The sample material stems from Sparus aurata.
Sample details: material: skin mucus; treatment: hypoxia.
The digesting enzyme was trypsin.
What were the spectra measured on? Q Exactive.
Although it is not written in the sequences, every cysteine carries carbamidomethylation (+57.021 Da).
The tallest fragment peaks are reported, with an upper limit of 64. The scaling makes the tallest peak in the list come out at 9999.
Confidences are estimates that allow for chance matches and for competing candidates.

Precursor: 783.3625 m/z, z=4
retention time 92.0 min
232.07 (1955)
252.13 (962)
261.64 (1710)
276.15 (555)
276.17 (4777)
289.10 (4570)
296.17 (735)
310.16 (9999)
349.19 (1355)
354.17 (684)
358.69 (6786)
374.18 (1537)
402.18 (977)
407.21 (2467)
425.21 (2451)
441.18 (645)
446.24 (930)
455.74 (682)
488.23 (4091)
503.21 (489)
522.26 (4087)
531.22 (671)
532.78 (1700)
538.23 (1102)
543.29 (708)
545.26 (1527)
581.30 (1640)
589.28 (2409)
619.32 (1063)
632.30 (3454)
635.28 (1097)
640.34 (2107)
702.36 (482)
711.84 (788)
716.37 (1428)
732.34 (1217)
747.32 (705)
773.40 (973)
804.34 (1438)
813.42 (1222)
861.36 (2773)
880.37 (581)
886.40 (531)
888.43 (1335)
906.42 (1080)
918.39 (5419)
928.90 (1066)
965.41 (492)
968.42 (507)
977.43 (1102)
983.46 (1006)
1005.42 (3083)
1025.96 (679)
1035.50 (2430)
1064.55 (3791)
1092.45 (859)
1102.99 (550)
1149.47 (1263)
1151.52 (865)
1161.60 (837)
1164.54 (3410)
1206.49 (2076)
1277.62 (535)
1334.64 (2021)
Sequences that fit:
  APAGGAPPPPPPGPPPPPM(ox)DLGGSSGGGDSGPDTR - 0.80
  something else - 0.20
Ions assigned:
276.17,y2
545.26,y5
632.30,y6
747.32,y7
804.34,y8
861.36,y9
918.39,y10
1005.42,y11
503.21,y11^2
1092.45,y12
1149.47,y13
1206.49,y14
354.17,b5
425.21,b6
522.26,b7
619.32,b8
716.37,b9
813.42,b10
1064.55,b13
1161.60,b14
252.13,internal-PPG
349.19,internal-PPPG
446.24,internal-PPPPG
543.29,internal-PPPPPG